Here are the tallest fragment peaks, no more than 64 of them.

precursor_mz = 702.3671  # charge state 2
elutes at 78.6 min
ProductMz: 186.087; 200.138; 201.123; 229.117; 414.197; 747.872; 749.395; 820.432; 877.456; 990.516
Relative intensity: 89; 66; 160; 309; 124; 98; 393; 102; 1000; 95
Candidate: VEANIGAPQVSYR
Reliability: 90%
Modifications: none
Calculated monoisotopic mass: 1402.7205 Da
Error: -0.6 ppm
Intensity explained: 89%
Bonds covered: 5 of 12
Peaks accounted for: int(AN) = 186.087, a2 = 201.123, b2 = 229.117, b4 = 414.197, y6 = 749.395, y7 = 820.432, y8 = 877.456

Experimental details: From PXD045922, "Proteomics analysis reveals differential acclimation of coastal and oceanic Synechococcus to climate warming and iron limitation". Recorded for this sample: organism: Synechococcus sp; material: cells; medium: Aquil synthetic seawater. Enzyme used for proteolysis: trypsin. The mass spectrometer used for acquisition was Q Exactive.